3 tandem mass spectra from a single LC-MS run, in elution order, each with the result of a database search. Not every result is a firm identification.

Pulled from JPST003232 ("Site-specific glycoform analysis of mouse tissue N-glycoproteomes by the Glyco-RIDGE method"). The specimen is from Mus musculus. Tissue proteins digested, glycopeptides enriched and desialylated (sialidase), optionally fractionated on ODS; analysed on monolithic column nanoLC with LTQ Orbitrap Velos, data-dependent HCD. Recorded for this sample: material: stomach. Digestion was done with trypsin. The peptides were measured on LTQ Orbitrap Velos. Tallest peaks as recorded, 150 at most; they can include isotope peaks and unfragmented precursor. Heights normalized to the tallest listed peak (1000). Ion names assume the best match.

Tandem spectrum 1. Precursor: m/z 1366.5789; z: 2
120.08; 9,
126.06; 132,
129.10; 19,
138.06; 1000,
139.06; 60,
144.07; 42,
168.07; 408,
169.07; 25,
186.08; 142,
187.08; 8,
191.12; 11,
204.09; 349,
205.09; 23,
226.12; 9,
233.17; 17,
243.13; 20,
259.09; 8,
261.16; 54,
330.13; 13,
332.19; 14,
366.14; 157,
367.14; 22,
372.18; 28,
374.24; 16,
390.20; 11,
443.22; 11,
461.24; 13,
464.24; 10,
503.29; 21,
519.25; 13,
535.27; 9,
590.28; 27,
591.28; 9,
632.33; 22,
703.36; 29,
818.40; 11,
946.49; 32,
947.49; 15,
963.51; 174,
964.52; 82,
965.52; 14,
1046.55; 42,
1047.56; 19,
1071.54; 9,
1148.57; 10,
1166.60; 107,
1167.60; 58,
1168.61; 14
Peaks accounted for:
y3 332.19
y4 461.24
y5 590.28
b2 261.16
b3 374.24
b4 503.29
b5 632.33
b6 703.36
y1-H2O 129.10
y4-H2O 443.22
a2 233.17
ox HexNAc fragment 138.06
ox HexNAc fragment 144.07
ox HexNAc-2H2O 168.07
ox HexNAc-H2O 186.08
ox HexNAc 204.09
ox HexHexNAc 366.14
Y0 963.51
Y1 1166.60
IE internal 243.13
EE internal 259.09
EEA internal 330.13
IEE internal 372.18
FIE internal 390.20
ox HexNAc fragment+i 139.06
ox HexNAc-2H2O+i 169.07
ox HexNAc-H2O+i 187.08
ox HexNAc+i 205.09
ox HexHexNAc+i 367.14
y5+i 591.28
Y0+i 964.52
Y0+2i 965.52
Y1+i 1167.60
Y1+2i 1168.61
Proposed sequence: LFIEEANK plus an N-glycan near 1769 Da; its composition is open
Conf.: 0.90
Other contenders: nothing close
Observed mass: 2731.143 Da

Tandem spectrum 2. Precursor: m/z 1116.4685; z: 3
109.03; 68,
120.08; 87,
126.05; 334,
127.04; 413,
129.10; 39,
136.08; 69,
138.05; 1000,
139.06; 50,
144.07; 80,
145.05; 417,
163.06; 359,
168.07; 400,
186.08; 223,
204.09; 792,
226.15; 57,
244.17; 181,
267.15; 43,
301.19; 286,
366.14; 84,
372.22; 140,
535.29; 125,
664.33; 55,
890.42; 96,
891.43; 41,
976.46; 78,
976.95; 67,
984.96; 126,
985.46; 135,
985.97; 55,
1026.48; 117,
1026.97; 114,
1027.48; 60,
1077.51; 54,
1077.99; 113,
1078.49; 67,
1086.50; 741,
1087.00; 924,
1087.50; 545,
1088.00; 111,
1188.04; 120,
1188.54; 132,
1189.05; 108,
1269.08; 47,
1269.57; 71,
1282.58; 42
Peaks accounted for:
y2 244.17
y3 301.19
y4 372.22
y5 535.29
y6 664.33
y8 890.42
y1-H2O 129.10
y2-H2O 226.15
a2 267.15
ox HexNAc fragment 138.05
ox HexNAc fragment 144.07
ox HexNAc-2H2O 168.07
ox HexNAc-H2O 186.08
ox HexNAc 204.09
ox HexHexNAc 366.14
Y0^2 984.96
Y1^2 1086.50
Y2^2 1188.04
imm(F) 120.08
imm(Y) 136.08
ox HexNAc fragment+i 139.06
y8+i 891.43
Y0^2+i 985.46
Y0^2+2i 985.97
Y1^2+i 1087.00
Y1^2+2i 1087.50
Y1^2+3i 1088.00
Y2^2+i 1188.54
Y2^2+2i 1189.05
Proposed sequence: FFQNGN(HexNAc2Hex6)RTNPEEYAGPK
Conf.: 0.90
Other contenders: nothing close
Modifications: an N-glycan of composition HexNAc2Hex6 on N6
Calculated monoisotopic mass: 3346.3883 Da
Observed mass: 3346.384 Da

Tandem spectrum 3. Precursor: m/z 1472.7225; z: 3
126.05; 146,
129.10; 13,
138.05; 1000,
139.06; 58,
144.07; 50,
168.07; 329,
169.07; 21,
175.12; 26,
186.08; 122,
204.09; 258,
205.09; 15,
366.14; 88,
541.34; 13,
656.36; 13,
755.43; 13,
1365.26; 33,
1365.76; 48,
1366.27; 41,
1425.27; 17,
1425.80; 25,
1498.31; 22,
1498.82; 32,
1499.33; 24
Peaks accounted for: no assignments
Proposed sequence: no peptide assigned
Observed mass: 4415.146 Da